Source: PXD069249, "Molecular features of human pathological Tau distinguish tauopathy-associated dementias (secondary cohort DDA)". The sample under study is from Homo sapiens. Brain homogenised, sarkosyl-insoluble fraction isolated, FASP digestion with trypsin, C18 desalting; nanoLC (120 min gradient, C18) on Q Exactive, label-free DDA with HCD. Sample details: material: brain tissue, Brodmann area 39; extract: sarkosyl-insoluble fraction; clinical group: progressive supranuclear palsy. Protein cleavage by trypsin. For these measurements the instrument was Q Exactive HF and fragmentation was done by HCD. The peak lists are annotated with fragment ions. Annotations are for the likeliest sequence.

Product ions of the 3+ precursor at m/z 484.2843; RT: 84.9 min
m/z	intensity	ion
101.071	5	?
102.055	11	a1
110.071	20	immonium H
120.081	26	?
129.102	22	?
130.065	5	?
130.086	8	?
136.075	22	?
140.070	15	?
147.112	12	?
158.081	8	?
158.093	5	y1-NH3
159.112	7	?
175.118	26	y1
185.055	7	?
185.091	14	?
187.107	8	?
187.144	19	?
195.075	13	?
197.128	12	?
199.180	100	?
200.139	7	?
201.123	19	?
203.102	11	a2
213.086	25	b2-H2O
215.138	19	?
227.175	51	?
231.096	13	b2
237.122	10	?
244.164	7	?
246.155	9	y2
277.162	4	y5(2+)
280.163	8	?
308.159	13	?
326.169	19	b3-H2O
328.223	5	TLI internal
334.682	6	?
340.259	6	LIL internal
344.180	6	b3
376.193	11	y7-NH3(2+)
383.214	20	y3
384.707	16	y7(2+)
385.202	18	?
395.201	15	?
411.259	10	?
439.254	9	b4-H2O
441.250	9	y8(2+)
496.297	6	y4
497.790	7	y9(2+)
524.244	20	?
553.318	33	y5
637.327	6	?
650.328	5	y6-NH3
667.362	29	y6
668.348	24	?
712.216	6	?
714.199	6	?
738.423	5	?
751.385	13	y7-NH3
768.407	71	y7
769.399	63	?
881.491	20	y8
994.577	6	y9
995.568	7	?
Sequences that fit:
1. ETLILITNGLHAR (confident)
Precursor mass error: +0.5 ppm; Share of listed intensity explained: 40%; Bonds covered: 11 of 12; Protein: Hyaluronan and proteoglycan link protein 2 (HAPLN2, Q9GZV7); Location: 80-92; Residues whose order the peaks leave open: E1-T2